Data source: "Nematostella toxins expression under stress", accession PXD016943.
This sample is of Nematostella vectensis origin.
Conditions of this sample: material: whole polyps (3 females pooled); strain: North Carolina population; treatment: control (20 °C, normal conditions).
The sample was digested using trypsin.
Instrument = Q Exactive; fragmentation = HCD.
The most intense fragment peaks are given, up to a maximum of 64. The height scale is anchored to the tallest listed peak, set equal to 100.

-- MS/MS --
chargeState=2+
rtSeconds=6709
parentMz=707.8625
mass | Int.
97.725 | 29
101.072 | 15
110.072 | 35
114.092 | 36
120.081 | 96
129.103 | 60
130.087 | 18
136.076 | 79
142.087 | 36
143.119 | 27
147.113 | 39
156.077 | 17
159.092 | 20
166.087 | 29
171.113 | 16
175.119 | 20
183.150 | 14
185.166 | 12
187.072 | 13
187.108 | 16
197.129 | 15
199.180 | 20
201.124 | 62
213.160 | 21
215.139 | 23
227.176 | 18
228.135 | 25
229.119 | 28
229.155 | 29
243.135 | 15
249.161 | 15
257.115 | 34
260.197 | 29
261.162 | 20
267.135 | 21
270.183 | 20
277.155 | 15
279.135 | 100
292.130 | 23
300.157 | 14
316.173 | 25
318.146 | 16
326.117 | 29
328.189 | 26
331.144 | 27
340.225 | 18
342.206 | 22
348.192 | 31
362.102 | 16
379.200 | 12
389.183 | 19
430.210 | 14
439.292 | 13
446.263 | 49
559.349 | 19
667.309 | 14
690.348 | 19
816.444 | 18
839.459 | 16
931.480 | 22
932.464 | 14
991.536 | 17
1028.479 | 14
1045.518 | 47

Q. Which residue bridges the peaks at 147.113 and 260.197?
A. Observed difference: 113.084. Matching residue: leucine or isoleucine (L/I). Residue mass: 113.084.

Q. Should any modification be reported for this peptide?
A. Yes, report acetylation on the N-terminus.

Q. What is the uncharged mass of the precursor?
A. It comes to 1413.710 Da, via (m/z − 1.00728) × 2.

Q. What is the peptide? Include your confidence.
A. (ac)-VDLNDEQIGELK
Posterior probability: 0.99

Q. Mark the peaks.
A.
m/z 147.11: y1
m/z 260.20: y2
m/z 446.26: y4
m/z 559.35: y5
m/z 816.44: y7
m/z 931.48: y8
m/z 1045.52: y9
m/z 142.09: b1
m/z 257.12: b2
m/z 129.10: y1-H2O
m/z 130.09: y1-NH3
m/z 1028.48: y9-NH3
m/z 114.09: a1
m/z 229.12: a2
m/z 342.21: a3
m/z 300.16: internal-IGE
m/z 101.07: immonium Q

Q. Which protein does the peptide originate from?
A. EF-hand domain-containing protein (NEMVEDRAFT_v1g160631, A7RMQ1), residues 2 to 13.

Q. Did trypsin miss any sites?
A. It has none.